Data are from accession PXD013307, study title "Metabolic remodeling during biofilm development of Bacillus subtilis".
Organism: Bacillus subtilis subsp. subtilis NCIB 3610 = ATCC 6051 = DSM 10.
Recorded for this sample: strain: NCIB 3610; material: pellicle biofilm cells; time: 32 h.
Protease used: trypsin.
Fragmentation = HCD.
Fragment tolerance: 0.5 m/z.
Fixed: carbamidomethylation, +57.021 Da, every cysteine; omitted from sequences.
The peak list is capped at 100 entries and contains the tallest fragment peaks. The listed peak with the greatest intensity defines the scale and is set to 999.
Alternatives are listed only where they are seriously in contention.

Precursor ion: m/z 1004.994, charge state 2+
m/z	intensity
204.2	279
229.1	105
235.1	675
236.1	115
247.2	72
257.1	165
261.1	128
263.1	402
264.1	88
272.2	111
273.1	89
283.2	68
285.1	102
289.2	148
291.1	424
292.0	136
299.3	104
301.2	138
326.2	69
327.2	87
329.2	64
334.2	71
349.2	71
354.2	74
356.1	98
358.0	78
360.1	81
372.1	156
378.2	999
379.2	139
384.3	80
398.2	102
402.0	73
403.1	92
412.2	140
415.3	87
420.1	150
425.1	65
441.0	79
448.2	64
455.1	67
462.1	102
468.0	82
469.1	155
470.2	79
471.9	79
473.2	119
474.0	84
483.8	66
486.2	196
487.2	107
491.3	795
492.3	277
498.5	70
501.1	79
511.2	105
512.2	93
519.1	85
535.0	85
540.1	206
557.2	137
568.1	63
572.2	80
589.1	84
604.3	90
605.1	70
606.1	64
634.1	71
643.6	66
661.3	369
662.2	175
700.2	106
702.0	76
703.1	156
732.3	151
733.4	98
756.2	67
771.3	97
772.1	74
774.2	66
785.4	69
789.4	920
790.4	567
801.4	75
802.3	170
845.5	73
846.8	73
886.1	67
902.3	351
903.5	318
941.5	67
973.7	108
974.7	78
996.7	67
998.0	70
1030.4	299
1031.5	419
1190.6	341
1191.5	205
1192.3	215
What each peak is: 204.2 = y2, 291.1 = y3, 378.2 = y4, 491.3 = y5, 604.3 = y6, 661.3 = y7, 732.3 = y8, 789.4 = y9, 902.3 = y10, 1030.4 = y12, 1190.6 = y13, 263.1 = b2, 334.2 = b3, 448.2 = b5, 519.1 = b6, 634.1 = b7, 360.1 = y4-H2O, 473.2 = y5-H2O, 501.1 = b6-H2O, 801.4 = b9-H2O, 802.3 = b9-NH3, 235.1 = a2, 420.1 = a5, 379.2 = y4 isotope, 492.3 = y5 isotope, 662.2 = y7 isotope, 790.4 = y9 isotope, 1191.5 = y13 isotope
ID: VYAGGADNACGAIGAGILSSGK, probability 0.99
PTMs: only the fixed ones
Formula: C84H137N25O30S
Matched intensity: 53%
Bonds covered: 16 of 21
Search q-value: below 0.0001
Species: Bacillus subtilis
Measured neutral mass: 2007.973 Da
Residues whose order the peaks leave open: V1-Y2, N8-A9, G11-A12, G21-K22